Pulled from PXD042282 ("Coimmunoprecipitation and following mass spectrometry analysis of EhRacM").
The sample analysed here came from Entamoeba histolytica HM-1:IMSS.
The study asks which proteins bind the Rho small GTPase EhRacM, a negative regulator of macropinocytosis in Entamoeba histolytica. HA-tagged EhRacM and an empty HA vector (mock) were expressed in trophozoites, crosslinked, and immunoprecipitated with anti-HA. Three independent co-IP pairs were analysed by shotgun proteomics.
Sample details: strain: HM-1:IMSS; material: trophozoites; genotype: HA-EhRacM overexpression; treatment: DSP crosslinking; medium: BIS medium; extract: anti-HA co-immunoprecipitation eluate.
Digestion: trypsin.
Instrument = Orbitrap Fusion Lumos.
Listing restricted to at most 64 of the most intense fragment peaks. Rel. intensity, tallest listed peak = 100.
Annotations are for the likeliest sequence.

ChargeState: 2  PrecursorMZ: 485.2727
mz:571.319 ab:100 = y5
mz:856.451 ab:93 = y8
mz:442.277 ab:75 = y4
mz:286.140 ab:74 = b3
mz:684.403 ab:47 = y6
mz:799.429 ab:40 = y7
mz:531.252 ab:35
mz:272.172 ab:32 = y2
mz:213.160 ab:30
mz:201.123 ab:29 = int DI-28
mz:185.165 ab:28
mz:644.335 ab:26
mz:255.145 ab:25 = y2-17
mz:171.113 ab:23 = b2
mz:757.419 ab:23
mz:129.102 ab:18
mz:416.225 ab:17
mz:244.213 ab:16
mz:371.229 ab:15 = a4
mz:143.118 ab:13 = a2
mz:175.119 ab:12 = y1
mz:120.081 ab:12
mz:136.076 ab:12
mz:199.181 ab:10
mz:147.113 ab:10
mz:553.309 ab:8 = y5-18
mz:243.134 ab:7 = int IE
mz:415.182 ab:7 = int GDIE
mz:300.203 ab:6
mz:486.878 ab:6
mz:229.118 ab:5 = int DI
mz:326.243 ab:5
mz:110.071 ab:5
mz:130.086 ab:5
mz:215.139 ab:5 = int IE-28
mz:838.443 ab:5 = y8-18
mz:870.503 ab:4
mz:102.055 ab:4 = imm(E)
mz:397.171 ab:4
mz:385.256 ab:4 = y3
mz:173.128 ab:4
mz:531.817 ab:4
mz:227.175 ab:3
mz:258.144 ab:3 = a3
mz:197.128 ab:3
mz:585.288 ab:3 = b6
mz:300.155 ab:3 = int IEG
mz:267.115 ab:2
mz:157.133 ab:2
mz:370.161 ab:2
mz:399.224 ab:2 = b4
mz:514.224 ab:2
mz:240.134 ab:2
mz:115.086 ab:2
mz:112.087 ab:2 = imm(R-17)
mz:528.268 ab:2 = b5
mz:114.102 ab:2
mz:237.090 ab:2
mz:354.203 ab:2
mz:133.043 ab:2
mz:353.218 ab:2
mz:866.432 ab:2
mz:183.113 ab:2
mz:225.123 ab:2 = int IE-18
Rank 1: LGDIEGIPR
Confidence in the match: confident, 99%
Elemental formula: C42H72N12O14
Monoisotopic mass: 968.5291 Da
Explained intensity: 67%
Bond coverage: 8 of 8
Protein: Hydroxylamine reductase, putative (EHI_004600, A0A8U0WP49)
Protein positions: 435-443
Protein's organism: Entamoeba histolytica
Residues the ladder does not order: none